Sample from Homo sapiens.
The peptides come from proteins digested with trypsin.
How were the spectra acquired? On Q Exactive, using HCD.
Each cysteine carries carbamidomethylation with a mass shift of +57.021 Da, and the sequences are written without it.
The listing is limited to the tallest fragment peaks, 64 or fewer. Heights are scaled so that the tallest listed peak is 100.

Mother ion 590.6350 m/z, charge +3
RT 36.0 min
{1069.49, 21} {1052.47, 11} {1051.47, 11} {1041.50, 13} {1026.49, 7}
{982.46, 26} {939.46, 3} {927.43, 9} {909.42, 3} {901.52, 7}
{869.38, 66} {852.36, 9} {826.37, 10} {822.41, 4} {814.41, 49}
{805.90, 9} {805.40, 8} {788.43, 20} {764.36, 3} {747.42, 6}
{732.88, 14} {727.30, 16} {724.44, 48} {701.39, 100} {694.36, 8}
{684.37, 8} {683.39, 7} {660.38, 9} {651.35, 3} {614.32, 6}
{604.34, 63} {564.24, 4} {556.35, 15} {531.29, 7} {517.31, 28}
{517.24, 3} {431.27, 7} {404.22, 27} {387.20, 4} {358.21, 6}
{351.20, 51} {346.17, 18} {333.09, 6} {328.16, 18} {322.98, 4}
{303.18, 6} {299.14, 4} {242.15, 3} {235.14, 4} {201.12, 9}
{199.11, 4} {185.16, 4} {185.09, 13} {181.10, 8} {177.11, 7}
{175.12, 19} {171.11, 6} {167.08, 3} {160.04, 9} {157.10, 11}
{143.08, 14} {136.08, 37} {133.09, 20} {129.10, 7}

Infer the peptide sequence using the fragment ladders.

The precursor's neutral mass is 1768.883 Da, given m/z 590.6350 and charge 3+.

The y-ion series, read from the C-terminus, with a start of 19.018 (water plus a proton):
y1 175.12: +156.10 = R
y2 303.18: +128.06 = Q
y3 404.22: +101.04 = T
y4 517.31: +113.09 = L/I
y5 604.34: +87.03 = S
y6 701.39: +97.05 = P
y7 788.43: +87.04 = S
y8 901.52: +113.09 = L/I
From the final y ion to the whole peptide (MH+): 868.37 = a gap that this step does not resolve

Start at 1.007 (a proton) and follow the b series from the N-terminus:
b 143.08: +142.07 = a gap consistent with A + A
b 869.38: +726.30 = a gap that this step does not resolve
b 982.46: +113.08 = L/I
b 1069.49: +87.03 = S

From these steps alone: [142.07 Da][726.30 Da]LSPSLTQR. Mass does not tell L from I, so L stands for either.

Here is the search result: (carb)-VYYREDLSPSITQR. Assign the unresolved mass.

142.07 = (carb)-V (calculated 142.074)
726.30 = YYRED (calculated 726.297)
Total: 1768.874 Da calculated, 1768.883 Da from the precursor.

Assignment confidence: 90%
Fragment annotation:
- y6, 701.39
- b6, 869.38
- y5, 604.34
- y6^2+, 351.20
- y13^2+, 814.41
- imm. Y, 136.08
- y4, 517.31
- y3, 404.22
- b7, 982.46
- b8, 1069.49
- y7, 788.43
- y1, 175.12
- y12^2+, 732.88
- b1, 143.08
- a8, 1041.50
- int SP, 185.09
- int SP-28, 157.10
- b8-17, 1052.47
- int LS, 201.12
- b6-17, 852.36
- y13-18^2+ isotope, 805.90
- y6-17, 684.37
- y13-18^2+, 805.40
- y8, 901.52
- y6-18, 683.39
- y2, 303.18
- int YRED, 564.24
- y3-17, 387.20
- int SP-18, 167.08